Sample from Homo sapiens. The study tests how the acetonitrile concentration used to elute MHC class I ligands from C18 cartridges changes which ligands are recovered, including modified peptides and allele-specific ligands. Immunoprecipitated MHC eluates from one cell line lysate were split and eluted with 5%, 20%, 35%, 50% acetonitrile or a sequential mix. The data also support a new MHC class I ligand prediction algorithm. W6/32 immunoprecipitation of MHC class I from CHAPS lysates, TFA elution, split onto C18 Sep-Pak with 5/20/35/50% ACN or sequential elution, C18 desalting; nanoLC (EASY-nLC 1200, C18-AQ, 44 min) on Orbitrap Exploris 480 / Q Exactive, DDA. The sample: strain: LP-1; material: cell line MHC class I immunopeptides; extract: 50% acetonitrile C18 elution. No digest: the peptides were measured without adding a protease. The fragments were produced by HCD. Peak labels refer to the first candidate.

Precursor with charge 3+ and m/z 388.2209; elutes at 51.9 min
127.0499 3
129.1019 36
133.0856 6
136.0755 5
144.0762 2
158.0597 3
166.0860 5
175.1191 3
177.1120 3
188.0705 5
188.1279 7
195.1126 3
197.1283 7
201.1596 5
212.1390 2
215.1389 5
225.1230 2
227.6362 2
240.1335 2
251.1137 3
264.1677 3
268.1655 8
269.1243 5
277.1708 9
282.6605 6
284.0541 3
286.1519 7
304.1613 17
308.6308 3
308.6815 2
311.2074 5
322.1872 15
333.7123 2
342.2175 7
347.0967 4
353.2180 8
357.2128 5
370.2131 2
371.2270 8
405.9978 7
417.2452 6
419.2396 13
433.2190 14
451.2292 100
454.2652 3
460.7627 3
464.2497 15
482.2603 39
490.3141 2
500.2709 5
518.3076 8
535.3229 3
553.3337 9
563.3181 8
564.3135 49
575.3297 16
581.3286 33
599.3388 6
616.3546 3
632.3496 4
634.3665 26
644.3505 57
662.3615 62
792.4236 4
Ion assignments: 166.0860 (y1 +F), 322.1872 (y2 +R), 451.2292 (y3 +E), 564.3135 (y4 +I), 282.6605 (y4^2+), 792.4236 (y6 +EV), 460.7627 (y7^2+ +K), 371.2270 (b3 +ELK), 500.2709 (b4 +E), 599.3388 (b5 +V), 433.2190 (y3-18), 225.1230 (b2-18), 353.2180 (b3-18), 177.1120 (b3-18^2+), 482.2603 (b4-18), 581.3286 (b5-18), 215.1389 (a2), 286.1519 (internal-ER), 357.2128 (internal-KEV)
Hits:
1. ELKEVIERF (confidence 0.99)
PTMs: none; Cleavages seen: 7 of 8; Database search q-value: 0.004; Source protein: Histone-lysine N-methyltransferase KMT5B (KMT5B, Q4FZB7); Protein positions: 136-144; Taxon: Homo sapiens; Measured neutral mass: 1161.641 Da; Order taken from the database: E1-L2